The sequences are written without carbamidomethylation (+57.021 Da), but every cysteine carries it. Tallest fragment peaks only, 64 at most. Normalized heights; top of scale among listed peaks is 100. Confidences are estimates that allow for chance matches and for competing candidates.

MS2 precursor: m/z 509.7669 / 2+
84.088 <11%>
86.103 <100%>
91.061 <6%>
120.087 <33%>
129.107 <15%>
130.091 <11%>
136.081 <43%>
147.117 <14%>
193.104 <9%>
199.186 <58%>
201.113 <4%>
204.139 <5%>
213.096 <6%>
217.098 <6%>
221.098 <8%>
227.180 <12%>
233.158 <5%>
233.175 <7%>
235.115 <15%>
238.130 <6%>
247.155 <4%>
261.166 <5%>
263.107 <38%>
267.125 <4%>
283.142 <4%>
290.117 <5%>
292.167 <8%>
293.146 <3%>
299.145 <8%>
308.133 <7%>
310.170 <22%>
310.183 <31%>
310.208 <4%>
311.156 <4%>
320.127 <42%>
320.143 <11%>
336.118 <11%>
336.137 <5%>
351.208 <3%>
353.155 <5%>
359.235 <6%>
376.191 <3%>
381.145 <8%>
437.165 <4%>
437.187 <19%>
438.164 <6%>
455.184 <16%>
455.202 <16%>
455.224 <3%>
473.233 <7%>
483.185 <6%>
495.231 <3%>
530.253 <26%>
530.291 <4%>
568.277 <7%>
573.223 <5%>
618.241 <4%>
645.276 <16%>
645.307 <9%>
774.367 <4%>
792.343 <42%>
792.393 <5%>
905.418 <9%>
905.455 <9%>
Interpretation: LLFDGYYK (99%)
Elemental formula: C51H71N9O13
Theoretical neutral mass: 1017.5171 Da
Species: Helicobacter pylori
Neutral mass: 1017.519 Da
Stretches of unproven order: Y7-K8
Peaks accounted for: y6 = 792.343, y4 = 530.253, y2 = 310.170, y5 = 645.276, internal DGY = 336.118, y7 = 905.418, y3 = 473.233, internal FDGY = 483.185, y2-NH3 = 293.146, y3-H2O = 455.224

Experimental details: Recorded for this sample: organism: Helicobacter pylori. Proteolytic enzyme: trypsin.